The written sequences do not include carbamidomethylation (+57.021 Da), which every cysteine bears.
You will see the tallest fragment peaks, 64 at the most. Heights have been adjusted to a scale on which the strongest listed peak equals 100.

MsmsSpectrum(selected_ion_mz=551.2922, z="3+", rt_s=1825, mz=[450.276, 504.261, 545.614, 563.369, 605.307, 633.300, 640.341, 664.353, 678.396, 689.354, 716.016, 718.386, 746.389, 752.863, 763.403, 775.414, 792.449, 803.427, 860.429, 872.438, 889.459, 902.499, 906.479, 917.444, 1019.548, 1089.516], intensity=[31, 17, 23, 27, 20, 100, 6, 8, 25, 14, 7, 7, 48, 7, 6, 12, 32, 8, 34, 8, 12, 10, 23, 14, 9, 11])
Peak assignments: 450.276 -> y3 +FRK, 563.369 -> y4 +L, 678.396 -> y5 +D, 792.449 -> y6 +N, 906.479 -> y7 +N, 1019.548 -> y8 +L, 504.261 -> b4, 633.300 -> b5 +E, 746.389 -> b6 +L, 860.429 -> b7 +N, 1089.516 -> b9 +ND, 775.414 -> y6-NH3, 889.459 -> y7-NH3, 605.307 -> a5, 718.386 -> a6, 545.614 -> precursor-NH3(3+)
Putative peptide: ARFEELNNDLFRK (prob. 99%)
Elemental formula: C73H114N22O22; Calculated monoisotopic mass: 1650.8478 Da; Precursor error: +4.2 ppm; Matched intensity: 83%; Measured neutral mass: 1650.855 Da

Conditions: The sample was obtained from Arabidopsis thaliana. Experimental condition: strain: Col-0; time: 2.5 weeks growth; medium: soil, 16 hour photoperiod. Enzyme used for proteolysis: trypsin. The peptides were measured on Q Exactive.